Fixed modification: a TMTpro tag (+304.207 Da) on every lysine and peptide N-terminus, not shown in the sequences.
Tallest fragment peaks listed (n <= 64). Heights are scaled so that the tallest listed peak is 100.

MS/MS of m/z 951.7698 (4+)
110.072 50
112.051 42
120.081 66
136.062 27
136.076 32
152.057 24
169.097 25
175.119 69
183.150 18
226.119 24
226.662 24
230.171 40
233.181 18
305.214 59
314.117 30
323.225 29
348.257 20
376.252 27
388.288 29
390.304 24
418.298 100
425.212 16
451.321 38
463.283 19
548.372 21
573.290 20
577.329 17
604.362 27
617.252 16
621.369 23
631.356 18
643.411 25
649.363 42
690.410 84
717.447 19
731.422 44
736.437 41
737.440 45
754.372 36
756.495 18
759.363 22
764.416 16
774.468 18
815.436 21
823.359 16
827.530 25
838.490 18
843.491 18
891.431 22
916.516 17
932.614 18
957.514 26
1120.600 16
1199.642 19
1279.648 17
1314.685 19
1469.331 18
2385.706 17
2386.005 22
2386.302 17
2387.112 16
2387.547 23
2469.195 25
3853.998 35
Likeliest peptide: IPQLAPPASDSTVTKLDFDLEPEPPPAPPR
Estimated confidence: high
Modified residues: only the fixed ones
Elemental formula: C161[13C]14H277N37[15N]4O52
Bonds covered: 8 of 29
Protein: Serine/threonine-protein kinase N2 (PKN2, Q16513)
Location: 551-580
Species: Homo sapiens
Precursor neutral mass: 3803.050 Da
Order taken from the database: P2-Q3, P6-D19, L20-E21, P22-E23, P24-P29
Fragment annotation:
175.12,y1
731.42,y7
957.51,y9
1199.64,y11
418.30,b1
643.41,b3
756.50,b4
827.53,b5
390.30,a1
120.08,imm F
305.21,whole tag

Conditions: The sample derives from Homo sapiens. Recorded for this sample: strain: LNCaP; material: nuclear lysate. Digest: trypsin. Instrument: Orbitrap Exploris 480; fragmentation: HCD.